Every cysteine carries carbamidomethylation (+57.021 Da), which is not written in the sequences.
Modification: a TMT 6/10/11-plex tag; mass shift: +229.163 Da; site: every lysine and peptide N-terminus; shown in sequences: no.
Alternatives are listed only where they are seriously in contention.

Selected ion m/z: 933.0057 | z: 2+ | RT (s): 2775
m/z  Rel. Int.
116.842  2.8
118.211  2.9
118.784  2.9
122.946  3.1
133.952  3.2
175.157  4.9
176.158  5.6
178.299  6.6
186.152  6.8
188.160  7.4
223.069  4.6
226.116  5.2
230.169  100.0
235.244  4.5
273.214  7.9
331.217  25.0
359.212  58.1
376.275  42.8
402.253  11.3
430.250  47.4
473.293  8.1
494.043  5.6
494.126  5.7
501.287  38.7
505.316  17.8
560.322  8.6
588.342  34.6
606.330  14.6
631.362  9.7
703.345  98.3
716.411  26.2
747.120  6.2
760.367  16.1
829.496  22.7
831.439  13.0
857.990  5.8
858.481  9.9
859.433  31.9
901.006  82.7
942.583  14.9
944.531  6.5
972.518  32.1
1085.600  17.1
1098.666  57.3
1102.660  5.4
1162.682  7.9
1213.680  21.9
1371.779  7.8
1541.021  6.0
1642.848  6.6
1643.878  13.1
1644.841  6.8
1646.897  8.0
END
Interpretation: EAASN(+0.98)GVLIQM(+15.99)EK (98%)
Matched intensity: 75%; Bonds covered: 10 of 12; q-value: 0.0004; Measured neutral mass: 1863.997 Da
Annotation: 230.169 -> intact tag | 331.217 -> a1 | 359.212 -> b1 | 376.275 -> y1 | 402.253 -> a2 | 430.250 -> b2 | 473.293 -> a3 | 501.287 -> b3 | 505.316 -> y2 | 703.345 -> b5 | 716.411 -> y4-CH4SO | 760.367 -> b6 | 829.496 -> y5-CH4SO | 831.439 -> a7 | 859.433 -> b7 | 901.006 -> prec-CH4SO 2+ | 942.583 -> y6-CH4SO | 972.518 -> b8 | 1085.600 -> b9 | 1098.666 -> y8-CH4SO

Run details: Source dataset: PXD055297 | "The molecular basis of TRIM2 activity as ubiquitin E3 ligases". The study's record names Homo sapiens and Mus musculus. Experimental condition: method: TMT isobaric labelling, high pH reversed-phase fractionation, nanoLC-MS/MS DDA; fraction: fraction 10. The proteins were cleaved with trypsin. Precursors were fragmented using HCD.